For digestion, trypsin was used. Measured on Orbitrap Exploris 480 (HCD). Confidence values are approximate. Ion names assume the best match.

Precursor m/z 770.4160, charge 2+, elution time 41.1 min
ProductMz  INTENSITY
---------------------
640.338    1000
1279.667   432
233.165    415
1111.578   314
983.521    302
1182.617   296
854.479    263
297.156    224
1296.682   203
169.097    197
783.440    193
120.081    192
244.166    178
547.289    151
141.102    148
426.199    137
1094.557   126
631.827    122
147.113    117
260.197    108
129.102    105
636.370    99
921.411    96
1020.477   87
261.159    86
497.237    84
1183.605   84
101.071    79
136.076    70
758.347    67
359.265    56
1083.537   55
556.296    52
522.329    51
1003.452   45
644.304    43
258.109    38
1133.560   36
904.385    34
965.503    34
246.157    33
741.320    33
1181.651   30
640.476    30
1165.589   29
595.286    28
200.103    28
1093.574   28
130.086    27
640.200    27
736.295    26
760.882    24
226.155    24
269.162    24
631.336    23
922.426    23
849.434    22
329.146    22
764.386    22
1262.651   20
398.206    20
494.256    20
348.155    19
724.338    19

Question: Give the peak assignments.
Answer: 147.113 (y1 +K) | 260.197 (y2 +L) | 359.265 (y3 +V) | 522.329 (y4 +Y) | 636.370 (y5 +N) | 783.440 (y6 +F) | 854.479 (y7 +A) | 983.521 (y8 +E) | 1111.578 (y9 +Q) | 556.296 (y9++) | 1182.617 (y10 +A) | 1279.667 (y11 +P) | 640.338 (y11++) | 261.159 (b2 +FI) | 129.102 (y1-H2O) | 130.086 (y1-NH3) | 965.503 (y8-H2O) | 1093.574 (y9-H2O) | 1094.557 (y9-NH3) | 547.289 (y9-H2O++) | 1165.589 (y10-NH3) | 1262.651 (y11-NH3) | 631.336 (y11-H2O++) | 631.827 (y11-NH3++) | 233.165 (a2) | 141.102 (internal PA-CO) | 169.097 (internal PA) | 200.103 (internal AQ) | 258.109 (internal QE) | 297.156 (internal PAQ) | 329.146 (internal AQE) | 348.155 (internal EAF) | 426.199 (internal PAQE) | 497.237 (internal PAQEA) | 644.304 (internal PAQEAF) | 101.071 (immonium Q) | 120.081 (immonium F) | 136.076 (immonium Y)

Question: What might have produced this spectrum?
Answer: {"FIPAQEAFNYVLK": "99%"}

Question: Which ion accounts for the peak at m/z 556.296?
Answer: At m/z 556.296: y9++, corresponding to the last 9 residues (QEAFNYVLK), charge 2+.